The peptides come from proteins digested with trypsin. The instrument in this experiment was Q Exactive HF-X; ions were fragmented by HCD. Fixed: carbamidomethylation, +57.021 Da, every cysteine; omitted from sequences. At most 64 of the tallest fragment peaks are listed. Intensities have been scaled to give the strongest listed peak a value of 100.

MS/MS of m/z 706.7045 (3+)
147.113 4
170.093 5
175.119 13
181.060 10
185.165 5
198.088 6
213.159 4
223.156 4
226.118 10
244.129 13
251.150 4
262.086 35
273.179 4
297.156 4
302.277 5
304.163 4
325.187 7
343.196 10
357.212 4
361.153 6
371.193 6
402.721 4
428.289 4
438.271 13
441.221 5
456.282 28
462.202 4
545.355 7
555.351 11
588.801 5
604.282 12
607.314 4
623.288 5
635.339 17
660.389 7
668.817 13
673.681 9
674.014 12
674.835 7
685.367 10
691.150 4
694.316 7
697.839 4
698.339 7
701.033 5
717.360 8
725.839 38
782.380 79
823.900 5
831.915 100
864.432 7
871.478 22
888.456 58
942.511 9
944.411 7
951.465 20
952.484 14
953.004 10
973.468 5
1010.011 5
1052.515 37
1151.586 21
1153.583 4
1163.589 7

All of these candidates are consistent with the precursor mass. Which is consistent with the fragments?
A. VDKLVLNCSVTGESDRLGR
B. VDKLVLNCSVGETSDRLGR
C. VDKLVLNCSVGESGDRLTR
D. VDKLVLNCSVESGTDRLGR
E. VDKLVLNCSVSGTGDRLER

Pick C, VDKLVLNCSVGESGDRLTR. Compare the matched b and y ions: 12 for A, 13 for B, 15 for C, 12 for D and 13 for E.

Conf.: 0.99
Ion assignments:
m/z 175.119: y1
m/z 185.165: int LV-28
m/z 213.159: int LV
m/z 244.129: int DK
m/z 273.179: y4^2+
m/z 325.187: b3-18
m/z 343.196: b3
m/z 357.212: int DKL
m/z 402.721: y7^2+
m/z 428.289: a4
m/z 438.271: b4-18
m/z 456.282: b4
m/z 545.355: y4
m/z 555.351: b5
m/z 588.801: y11^2+
m/z 635.339: y17^3+
m/z 668.817: y12^2+
m/z 673.681: y18^3+
m/z 674.014: y18^3+ M+1
m/z 701.033: precursor-17^3+
m/z 725.839: y13^2+
m/z 782.380: y14^2+
m/z 831.915: y15^2+
m/z 888.456: y16^2+
m/z 942.511: b8
m/z 973.468: y9-17
m/z 1010.011: y18^2+